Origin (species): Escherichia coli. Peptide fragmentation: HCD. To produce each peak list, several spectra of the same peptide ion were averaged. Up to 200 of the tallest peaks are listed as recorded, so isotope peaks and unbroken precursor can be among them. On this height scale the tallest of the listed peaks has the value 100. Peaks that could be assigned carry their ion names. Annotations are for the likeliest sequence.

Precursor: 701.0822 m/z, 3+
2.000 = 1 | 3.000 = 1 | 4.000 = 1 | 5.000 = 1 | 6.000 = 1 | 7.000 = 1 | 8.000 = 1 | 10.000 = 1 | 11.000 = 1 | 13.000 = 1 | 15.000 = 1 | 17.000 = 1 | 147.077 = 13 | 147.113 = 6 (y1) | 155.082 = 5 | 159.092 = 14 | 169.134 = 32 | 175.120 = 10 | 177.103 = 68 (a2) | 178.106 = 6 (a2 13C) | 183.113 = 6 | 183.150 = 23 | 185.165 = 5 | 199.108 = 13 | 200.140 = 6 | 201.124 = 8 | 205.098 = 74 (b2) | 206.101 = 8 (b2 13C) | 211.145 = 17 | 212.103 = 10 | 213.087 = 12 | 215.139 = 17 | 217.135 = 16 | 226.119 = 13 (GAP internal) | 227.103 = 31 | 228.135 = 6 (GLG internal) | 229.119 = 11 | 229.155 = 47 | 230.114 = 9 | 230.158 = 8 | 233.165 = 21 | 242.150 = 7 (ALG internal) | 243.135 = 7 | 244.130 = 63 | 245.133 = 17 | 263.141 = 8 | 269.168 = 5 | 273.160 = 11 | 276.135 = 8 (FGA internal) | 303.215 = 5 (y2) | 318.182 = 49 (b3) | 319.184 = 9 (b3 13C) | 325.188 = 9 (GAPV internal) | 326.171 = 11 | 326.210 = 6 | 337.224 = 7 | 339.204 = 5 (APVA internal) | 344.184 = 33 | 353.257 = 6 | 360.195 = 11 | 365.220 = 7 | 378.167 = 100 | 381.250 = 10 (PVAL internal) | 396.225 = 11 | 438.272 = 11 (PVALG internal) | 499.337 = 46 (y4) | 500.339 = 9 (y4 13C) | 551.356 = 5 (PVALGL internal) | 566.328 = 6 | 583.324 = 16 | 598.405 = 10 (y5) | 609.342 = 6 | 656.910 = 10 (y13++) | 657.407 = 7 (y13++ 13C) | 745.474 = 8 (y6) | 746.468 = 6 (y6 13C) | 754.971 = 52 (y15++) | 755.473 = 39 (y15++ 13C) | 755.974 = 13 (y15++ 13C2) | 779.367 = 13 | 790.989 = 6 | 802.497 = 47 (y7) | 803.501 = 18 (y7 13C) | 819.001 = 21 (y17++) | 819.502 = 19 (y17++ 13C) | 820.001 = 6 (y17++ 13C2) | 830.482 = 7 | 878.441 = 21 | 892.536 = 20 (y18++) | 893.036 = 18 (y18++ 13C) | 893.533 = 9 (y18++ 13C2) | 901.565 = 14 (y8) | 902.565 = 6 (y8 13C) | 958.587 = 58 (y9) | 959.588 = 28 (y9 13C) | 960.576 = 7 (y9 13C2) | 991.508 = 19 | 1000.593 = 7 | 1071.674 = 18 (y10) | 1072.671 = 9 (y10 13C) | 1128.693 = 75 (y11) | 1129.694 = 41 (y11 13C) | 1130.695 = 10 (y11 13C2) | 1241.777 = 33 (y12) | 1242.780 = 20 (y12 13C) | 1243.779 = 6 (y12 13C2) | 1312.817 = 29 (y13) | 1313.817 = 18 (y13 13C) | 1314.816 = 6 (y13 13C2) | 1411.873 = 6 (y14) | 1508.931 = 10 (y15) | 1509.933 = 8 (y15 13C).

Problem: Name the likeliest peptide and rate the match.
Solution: GFLFGAPVALGLGVGFVPVRK [near certain, 99%]

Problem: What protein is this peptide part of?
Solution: Adenine phosphoribosyltransferase (apt, P69503), residues 67 to 87.

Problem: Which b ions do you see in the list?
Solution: b2 and b3.

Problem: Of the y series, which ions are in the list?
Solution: y1, y2, y4, y5, y6, y7, y8, y9, y10, y11, y12, y13, y14, y15, y17 and y18.

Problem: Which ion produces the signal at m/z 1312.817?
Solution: At m/z 1312.817 the ion is y13, which denotes the last 13 residues (ALGLGVGFVPVRK), charge 1+.